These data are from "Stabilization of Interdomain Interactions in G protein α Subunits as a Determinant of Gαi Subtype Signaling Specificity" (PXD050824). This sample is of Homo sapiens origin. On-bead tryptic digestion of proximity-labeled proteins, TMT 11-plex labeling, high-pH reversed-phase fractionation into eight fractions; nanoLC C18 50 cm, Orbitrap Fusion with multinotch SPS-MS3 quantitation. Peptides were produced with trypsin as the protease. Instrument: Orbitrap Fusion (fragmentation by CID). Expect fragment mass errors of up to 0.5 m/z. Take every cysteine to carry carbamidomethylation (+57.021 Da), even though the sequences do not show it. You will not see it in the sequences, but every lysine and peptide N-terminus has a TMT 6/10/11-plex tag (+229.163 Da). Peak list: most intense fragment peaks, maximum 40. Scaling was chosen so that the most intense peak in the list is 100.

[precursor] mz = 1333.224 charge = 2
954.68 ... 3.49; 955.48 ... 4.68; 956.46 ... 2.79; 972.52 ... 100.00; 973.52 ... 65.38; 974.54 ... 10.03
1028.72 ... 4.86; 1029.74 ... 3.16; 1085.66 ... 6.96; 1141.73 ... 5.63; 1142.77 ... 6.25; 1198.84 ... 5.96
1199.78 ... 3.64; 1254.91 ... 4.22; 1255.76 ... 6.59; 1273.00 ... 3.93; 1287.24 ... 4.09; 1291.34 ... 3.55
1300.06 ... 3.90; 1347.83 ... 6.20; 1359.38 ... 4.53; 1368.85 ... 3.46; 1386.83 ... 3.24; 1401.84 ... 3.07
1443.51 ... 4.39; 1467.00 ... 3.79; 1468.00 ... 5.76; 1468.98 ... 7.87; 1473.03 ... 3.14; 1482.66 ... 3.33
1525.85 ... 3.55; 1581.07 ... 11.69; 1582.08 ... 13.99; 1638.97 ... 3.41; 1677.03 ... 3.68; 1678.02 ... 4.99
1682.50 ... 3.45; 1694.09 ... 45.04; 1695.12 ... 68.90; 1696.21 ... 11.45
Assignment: ADTNLGNILLNVLIPPNMPCTR (prob. 0.90)
PTMs: only the fixed ones
Theoretical neutral mass: 2664.4294 Da
From protein: Nuclear pore complex protein Nup50 (NUP50, Q9UKX7)
Protein's organism: Homo sapiens
Precursor neutral mass: 2664.433 Da
Order taken from the database: A1-I8, P15-R22
Peaks accounted for:
972.52	y8
1085.66	y9
1198.84	y10
1028.72	b8
1141.73	b9
1254.91	b10
1368.85	b11
1468.00	b12
1581.07	b13
1694.09	b14
955.48	y8-NH3
1677.03	b14-NH3
956.46	y8-NH3 13C
973.52	y8 13C
1029.74	b8 13C
1199.78	y10 13C
1582.08	b13 13C